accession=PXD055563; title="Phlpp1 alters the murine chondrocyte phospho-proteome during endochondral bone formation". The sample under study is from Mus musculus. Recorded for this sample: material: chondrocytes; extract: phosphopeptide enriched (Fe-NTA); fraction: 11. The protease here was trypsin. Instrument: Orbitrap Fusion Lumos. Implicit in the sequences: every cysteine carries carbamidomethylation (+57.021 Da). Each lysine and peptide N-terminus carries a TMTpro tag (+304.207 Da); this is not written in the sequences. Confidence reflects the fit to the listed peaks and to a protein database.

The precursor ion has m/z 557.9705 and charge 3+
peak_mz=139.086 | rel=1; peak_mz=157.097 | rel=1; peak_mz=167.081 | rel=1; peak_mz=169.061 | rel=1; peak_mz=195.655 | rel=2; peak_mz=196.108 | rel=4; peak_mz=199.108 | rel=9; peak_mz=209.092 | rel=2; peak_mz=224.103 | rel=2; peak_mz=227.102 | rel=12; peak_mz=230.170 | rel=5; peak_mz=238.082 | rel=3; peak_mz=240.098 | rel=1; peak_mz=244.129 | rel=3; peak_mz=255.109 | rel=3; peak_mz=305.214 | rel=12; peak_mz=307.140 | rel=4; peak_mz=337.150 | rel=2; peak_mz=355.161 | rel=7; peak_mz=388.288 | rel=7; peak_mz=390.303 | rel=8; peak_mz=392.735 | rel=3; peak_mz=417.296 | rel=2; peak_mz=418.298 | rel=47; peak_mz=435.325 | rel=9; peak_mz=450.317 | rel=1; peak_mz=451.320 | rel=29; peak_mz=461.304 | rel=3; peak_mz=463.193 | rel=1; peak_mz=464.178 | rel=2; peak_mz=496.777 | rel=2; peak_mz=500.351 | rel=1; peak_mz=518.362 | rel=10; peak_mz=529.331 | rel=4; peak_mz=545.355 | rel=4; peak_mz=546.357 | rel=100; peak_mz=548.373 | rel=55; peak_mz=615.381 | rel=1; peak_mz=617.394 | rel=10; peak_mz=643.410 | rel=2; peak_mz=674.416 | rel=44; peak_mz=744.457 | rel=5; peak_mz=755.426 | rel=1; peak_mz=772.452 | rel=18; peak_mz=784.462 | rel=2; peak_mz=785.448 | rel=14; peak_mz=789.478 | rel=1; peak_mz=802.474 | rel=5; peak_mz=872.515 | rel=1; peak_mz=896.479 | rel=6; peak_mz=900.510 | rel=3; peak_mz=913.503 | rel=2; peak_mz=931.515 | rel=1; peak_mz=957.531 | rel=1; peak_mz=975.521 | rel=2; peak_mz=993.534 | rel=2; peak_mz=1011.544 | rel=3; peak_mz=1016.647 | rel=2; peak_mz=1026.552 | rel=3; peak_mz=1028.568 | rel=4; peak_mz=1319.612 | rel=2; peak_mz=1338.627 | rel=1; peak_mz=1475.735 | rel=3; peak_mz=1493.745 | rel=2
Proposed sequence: LQPEQGS[Phospho]PK [99%]
Elemental formula: C58[13C]14H121N14[15N]4O24P; Calculated mass: 1670.8890 Da; Intensity explained: 79%; Protein: Apoptotic chromatin condensation inducer in the nucleus (Acin1, Q9JIX8); Protein positions: 723-731; Organism: Mus musculus; Neutral mass: 1670.890 Da
Fragment annotation: 546.36 = b(2), 548.37 = y(2), 418.30 = b(1), 674.42 = y(4)-H3PO4, 451.32 = y(1), 772.45 = b(4), 227.10 = internal-PE, 305.21 = whole tag, 518.36 = a(2), 617.39 = y(3)-H3PO4, 199.11 = internal-PE-CO, 390.30 = a(1), 355.16 = internal-QPE, 744.46 = a(4), 802.47 = y(5)-H3PO4, 529.33 = b(2)-NH3, 1028.57 = y(7)-H3PO4, 1026.55 = b(7)-H3PO4, 900.51 = b(5), 337.15 = internal-QPE-H2O, 209.09 = internal-PE-H2O, 643.41 = b(3), 755.43 = b(4)-NH3, 957.53 = b(6), 931.52 = y(6)-H3PO4, 872.52 = a(5)